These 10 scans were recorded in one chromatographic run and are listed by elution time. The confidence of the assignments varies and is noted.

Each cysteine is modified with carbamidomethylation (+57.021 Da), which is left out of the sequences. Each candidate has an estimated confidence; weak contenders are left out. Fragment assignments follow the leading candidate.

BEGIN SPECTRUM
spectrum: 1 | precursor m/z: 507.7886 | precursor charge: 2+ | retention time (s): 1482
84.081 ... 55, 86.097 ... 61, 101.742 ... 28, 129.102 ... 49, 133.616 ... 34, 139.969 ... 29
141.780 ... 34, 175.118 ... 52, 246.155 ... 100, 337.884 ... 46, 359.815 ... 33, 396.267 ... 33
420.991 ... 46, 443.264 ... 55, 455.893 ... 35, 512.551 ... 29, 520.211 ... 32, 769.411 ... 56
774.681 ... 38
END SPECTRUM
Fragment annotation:
84.081: imm(K-NH3)
86.097: imm(L/I)
175.118: y1
246.155: y2
769.411: b7
Leading candidate: KGIDLQNAR [doubtful, 35%]
Observed mass: 1013.563 Da

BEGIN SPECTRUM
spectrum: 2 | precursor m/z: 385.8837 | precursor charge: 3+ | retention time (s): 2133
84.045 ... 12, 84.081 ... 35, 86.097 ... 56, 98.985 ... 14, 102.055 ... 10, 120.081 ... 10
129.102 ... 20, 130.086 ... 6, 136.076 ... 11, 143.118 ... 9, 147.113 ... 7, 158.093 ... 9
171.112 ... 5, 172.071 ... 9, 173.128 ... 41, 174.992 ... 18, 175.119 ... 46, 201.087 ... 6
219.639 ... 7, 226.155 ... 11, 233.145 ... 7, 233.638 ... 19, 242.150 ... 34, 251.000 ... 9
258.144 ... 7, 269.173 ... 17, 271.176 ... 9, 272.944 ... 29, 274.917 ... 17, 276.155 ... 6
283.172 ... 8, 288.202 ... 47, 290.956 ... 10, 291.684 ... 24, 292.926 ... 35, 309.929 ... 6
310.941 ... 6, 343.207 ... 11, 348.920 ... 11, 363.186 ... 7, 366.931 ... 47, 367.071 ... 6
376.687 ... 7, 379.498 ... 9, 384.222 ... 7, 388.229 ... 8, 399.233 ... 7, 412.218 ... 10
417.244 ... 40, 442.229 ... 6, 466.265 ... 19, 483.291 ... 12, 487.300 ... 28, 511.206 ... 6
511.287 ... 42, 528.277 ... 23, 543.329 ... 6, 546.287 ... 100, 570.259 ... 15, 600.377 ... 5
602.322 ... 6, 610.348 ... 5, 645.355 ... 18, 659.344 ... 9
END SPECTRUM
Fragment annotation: nothing assigned
Leading candidate: not identified
Observed mass: 1154.629 Da

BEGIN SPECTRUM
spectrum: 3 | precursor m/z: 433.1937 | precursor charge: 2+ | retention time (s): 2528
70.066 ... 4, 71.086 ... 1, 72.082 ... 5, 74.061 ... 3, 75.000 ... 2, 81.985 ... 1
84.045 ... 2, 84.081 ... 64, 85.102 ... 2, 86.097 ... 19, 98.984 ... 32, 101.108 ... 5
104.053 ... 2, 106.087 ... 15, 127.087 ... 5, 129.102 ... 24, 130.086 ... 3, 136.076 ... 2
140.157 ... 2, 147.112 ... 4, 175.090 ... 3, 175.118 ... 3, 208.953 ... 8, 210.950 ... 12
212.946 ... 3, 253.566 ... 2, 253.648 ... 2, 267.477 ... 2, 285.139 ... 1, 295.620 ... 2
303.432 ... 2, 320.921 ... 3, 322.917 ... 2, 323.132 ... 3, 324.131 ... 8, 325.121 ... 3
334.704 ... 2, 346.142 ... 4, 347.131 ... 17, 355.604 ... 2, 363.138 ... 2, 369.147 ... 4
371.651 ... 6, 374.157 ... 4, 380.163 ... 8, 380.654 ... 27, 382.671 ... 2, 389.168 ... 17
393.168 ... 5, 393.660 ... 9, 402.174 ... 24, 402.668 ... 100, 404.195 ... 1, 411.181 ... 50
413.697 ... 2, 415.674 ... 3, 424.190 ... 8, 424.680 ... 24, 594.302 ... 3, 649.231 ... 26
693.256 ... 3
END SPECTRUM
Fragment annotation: nothing assigned
Leading candidate: unidentified
Observed mass: 864.373 Da

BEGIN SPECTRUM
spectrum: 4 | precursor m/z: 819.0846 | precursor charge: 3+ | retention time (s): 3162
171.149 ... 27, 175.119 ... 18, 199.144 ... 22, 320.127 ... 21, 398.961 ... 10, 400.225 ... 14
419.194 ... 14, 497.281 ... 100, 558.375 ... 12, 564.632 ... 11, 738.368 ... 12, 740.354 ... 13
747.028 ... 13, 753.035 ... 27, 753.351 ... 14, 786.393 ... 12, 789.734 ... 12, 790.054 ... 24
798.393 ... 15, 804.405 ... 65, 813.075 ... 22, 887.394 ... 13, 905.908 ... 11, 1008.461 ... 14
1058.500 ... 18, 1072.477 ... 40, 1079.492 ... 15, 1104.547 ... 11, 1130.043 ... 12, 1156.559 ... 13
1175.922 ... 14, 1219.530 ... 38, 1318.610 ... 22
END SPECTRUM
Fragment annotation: nothing assigned
Leading candidate: no reliable match
Observed mass: 2454.232 Da

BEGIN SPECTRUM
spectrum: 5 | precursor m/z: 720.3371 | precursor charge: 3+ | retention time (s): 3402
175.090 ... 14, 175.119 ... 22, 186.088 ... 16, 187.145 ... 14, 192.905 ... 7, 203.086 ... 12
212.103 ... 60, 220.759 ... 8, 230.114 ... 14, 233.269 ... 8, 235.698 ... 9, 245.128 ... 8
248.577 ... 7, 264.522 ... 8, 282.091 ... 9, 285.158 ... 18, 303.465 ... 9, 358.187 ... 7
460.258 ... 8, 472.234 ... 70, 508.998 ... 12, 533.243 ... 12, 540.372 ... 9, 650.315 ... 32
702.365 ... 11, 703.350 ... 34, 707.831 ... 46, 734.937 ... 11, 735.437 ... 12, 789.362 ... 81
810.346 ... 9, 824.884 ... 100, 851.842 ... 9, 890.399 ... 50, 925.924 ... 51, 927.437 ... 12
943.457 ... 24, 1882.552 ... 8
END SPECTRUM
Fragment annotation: nothing assigned
Leading candidate: none found
Observed mass: 2157.989 Da

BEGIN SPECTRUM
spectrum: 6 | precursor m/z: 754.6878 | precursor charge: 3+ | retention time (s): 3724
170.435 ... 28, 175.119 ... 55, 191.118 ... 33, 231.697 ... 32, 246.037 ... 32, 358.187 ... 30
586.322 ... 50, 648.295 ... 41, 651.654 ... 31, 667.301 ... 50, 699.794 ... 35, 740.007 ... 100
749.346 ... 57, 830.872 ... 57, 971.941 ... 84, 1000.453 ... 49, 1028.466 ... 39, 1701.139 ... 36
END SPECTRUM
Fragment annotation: nothing assigned
Leading candidate: not identified
Observed mass: 2261.042 Da

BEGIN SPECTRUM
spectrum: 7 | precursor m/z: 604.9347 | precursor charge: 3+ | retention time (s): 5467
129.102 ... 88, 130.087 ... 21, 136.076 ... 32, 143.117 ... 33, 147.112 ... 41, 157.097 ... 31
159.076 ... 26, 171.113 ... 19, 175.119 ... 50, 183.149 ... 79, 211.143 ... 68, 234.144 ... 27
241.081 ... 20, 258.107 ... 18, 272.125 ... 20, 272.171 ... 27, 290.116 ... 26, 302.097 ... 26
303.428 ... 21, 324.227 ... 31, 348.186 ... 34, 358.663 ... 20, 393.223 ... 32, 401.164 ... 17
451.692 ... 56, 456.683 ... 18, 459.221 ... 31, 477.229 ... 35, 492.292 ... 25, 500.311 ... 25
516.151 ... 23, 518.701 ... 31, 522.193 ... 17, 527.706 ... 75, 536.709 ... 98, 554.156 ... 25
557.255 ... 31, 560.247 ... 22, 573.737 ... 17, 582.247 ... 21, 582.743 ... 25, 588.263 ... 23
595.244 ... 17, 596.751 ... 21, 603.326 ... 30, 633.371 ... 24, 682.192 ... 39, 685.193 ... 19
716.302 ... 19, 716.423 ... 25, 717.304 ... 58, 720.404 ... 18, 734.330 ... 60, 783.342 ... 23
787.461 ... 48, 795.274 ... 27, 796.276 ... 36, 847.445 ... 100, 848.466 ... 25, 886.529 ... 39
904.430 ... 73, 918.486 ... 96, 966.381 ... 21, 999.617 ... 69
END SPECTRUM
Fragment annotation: nothing assigned
Leading candidate: none found
Observed mass: 1811.782 Da

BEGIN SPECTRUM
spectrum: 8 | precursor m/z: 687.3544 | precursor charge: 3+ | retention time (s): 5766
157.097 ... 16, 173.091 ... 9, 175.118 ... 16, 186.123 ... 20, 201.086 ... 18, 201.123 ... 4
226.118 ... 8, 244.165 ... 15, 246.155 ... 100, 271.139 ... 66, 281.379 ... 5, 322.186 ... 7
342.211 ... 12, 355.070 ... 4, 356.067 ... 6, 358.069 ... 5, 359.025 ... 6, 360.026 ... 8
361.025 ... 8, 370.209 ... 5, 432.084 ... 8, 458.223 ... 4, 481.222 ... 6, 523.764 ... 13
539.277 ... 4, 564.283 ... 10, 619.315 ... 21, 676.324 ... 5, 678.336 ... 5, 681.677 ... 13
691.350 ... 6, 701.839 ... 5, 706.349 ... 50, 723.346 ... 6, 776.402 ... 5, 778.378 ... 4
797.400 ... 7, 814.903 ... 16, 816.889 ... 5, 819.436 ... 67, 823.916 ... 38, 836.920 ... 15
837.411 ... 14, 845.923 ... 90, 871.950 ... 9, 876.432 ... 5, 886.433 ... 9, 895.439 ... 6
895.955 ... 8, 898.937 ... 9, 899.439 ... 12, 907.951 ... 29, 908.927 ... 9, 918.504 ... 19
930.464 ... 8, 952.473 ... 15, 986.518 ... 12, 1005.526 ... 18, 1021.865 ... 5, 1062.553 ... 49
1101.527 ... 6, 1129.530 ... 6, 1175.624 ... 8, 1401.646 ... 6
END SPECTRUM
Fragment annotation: nothing assigned
Leading candidate: no peptide assigned
Observed mass: 2059.041 Da

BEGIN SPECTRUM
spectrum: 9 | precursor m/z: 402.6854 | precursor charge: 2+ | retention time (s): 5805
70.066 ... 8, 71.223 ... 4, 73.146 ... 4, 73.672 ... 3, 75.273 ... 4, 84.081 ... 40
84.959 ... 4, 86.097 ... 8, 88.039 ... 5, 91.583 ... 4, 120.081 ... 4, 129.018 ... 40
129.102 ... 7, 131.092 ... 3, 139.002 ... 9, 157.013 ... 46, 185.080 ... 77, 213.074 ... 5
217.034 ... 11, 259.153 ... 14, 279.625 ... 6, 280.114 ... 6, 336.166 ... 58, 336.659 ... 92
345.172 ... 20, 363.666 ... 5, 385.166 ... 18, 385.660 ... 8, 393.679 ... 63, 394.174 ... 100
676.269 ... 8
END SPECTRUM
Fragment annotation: nothing assigned
Leading candidate: unidentified
Observed mass: 803.356 Da

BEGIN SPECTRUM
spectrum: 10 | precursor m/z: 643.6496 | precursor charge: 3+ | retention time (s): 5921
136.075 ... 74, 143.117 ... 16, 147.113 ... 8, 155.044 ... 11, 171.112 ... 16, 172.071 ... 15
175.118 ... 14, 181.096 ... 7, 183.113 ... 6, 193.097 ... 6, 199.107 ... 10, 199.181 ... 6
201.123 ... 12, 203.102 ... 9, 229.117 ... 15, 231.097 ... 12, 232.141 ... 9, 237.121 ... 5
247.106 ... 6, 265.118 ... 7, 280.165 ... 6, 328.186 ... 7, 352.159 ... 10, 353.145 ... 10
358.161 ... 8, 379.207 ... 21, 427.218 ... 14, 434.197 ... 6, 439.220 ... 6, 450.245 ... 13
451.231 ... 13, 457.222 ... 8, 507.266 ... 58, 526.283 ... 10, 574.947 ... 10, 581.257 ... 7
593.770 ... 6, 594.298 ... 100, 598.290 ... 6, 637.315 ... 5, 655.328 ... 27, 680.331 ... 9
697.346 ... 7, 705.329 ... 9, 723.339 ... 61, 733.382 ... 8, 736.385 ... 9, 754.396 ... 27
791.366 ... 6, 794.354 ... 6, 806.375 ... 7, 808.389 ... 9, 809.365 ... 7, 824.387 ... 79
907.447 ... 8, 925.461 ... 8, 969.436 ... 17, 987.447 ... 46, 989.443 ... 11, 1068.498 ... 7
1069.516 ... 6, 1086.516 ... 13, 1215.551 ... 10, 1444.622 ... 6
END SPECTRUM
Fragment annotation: nothing assigned
Leading candidate: none found
Observed mass: 1927.927 Da

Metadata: Derived from Bacillus atrophaeus ATCC 9372. Experimental condition: strain: ATCC 9372; material: spores; extract: SDS-PAGE single band, trypsin digest. Protein digestion was performed with trypsin. The instrument was Q Exactive HF.